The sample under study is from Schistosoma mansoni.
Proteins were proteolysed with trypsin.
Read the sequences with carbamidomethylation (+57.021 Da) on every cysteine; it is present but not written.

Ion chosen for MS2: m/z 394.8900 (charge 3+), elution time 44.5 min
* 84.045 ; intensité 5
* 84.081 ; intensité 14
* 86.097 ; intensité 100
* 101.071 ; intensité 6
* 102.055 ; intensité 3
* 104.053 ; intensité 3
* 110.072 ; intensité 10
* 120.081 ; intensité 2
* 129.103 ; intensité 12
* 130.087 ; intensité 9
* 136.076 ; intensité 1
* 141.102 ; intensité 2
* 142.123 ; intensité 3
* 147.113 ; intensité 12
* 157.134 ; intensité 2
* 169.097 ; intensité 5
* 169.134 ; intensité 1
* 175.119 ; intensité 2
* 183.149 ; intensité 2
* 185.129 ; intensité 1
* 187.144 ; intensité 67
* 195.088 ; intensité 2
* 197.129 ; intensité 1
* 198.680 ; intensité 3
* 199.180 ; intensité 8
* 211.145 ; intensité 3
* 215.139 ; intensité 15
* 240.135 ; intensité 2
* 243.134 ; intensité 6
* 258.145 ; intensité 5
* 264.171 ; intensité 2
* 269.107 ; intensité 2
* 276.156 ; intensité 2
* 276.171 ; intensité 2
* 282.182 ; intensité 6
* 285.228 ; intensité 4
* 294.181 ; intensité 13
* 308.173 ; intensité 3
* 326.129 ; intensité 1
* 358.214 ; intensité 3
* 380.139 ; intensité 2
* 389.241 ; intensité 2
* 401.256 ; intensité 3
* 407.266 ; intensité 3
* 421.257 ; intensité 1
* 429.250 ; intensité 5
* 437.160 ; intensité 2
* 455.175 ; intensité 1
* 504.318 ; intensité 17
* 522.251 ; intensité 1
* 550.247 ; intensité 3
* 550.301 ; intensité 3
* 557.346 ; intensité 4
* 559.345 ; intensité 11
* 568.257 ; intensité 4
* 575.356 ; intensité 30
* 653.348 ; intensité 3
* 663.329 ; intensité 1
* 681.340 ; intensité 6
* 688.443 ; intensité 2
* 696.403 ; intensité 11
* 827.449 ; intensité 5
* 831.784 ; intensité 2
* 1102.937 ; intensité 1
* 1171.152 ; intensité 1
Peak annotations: 147.113 -> y1 +K | 276.156 -> y2 +E | 389.241 -> y3 +L | 559.345 -> y5 +GI | 696.403 -> y6 +H | 827.449 -> y7 +M | 681.340 -> b6 | 129.103 -> y1-H2O | 130.087 -> y1-NH3 | 258.145 -> y2-H2O | 663.329 -> b6-H2O | 199.180 -> a2 | 653.348 -> a6 | 308.173 -> int. HGI | 326.129 -> int. MHG | 421.257 -> int. HGIL | 455.175 -> int. EMHG | 84.045 -> immonium E-H2O | 84.081 -> immonium K-NH3 | 86.097 -> immonium L/I | 102.055 -> immonium E | 104.053 -> immonium M | 110.072 -> immonium H
Candidate peptides:
1. ILEMHGILEK: almost certain
Formula: C53H91N13O15S
Monoisotopic mass: 1181.6478 Da
Error: +0.3 ppm
Bond coverage: 7 of 9
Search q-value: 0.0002
Protein match: Glutaredoxin domain-containing protein (A0A5K4F123)
Precursor neutral mass: 1181.648 Da
Further peaks fit a co-eluting peptide: TIAPLFK (2+, m/z 395.25): 215.139 -> b2 | 294.181 -> y2 | 407.266 -> y3 | 504.318 -> y4 | 575.356 -> y5 | 688.443 -> y6